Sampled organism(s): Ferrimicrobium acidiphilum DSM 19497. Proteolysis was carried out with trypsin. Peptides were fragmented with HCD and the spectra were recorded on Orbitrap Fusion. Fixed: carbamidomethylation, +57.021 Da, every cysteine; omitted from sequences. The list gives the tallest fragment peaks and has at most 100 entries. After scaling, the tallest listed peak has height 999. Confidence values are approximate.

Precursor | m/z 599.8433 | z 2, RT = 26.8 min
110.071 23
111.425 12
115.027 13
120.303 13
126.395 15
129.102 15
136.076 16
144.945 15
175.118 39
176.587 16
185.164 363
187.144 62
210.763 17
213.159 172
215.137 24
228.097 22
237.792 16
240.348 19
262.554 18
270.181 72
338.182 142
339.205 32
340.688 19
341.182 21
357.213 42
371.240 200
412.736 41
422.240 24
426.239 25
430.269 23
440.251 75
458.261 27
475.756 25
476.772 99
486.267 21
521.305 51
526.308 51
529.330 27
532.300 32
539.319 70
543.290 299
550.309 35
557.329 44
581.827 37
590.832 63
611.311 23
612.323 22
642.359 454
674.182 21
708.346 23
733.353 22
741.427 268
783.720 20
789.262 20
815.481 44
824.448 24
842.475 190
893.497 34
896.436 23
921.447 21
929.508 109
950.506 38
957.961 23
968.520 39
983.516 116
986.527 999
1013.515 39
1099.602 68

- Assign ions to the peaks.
  y1+ 175.12
a2+ 185.16
b2+ 213.16
b3+ 270.18
b4-H2O+ 339.21
b4+ 357.21
y3+ 371.24
y8-H2O++ 412.74
a5+ 430.27
b5-H2O+ 440.25
b5+ 458.26
y4+ 486.27
b6-H2O+ 539.32
y5+ 543.29
y11++ 550.31
b6+ 557.33
precursor-H2O++ 590.83
y6+ 642.36
y7+ 741.43
y8+ 842.48
y9+ 929.51
y10-H2O+ 968.52
y10+ 986.53
y11+ 1099.60

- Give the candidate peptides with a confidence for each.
  VLGSTVVGDPVR [0.99]

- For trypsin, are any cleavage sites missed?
  No site was missed.

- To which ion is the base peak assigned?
  The annotation at m/z 986.527 is y10+, which stands for the last 10 residues (GSTVVGDPVR), charge 1+.